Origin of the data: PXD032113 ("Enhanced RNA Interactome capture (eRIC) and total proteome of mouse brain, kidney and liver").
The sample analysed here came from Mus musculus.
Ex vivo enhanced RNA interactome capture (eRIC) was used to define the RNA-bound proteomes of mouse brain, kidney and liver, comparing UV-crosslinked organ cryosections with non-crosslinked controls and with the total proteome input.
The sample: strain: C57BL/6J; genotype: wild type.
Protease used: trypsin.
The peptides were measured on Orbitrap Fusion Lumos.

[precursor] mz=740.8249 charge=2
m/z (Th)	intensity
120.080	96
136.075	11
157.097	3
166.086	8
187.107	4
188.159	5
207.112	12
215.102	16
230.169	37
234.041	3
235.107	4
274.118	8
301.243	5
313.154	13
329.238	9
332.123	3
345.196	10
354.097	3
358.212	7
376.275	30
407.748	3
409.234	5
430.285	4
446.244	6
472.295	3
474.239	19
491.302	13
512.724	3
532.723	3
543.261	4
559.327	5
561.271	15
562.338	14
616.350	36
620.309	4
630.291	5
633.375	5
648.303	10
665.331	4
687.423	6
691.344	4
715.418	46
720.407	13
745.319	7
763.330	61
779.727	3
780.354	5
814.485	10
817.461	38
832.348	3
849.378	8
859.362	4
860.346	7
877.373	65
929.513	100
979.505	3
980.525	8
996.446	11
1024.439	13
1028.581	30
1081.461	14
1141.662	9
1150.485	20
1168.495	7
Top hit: [TMT6plex]-DESSDNFGSFF
Confidence: 99%
Theoretical neutral mass: 1479.6357 Da; Mass error: -0.3 ppm; Share of listed intensity explained: 49%; Cleavages seen: 10 of 10; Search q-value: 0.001; Protein: Leucine-rich PPR motif-containing protein, mitochondrial (Lrpprc, Q6PB66); Protein positions: 365-375; Peptide ends: one end was not made by the enzyme; Order not shown by the fragments: none
Assignments: Imm-F 120.080, y1 166.086, int(SF-CO) 207.112, whole tag 230.169, int(SF) 235.107, y2 313.154, b1 345.196, a2 446.244, b2 474.239, b3-H2O 543.261, b3 561.271, a4 620.309, b4-H2O 630.291, b4 648.303, b5-H2O 745.319, b5 763.330, a6 849.378, b6-H2O 859.362, b6-NH3 860.346, b6 877.373, a7 996.446, b7 1024.439, b8 1081.461, b9-H2O 1150.485, b9 1168.495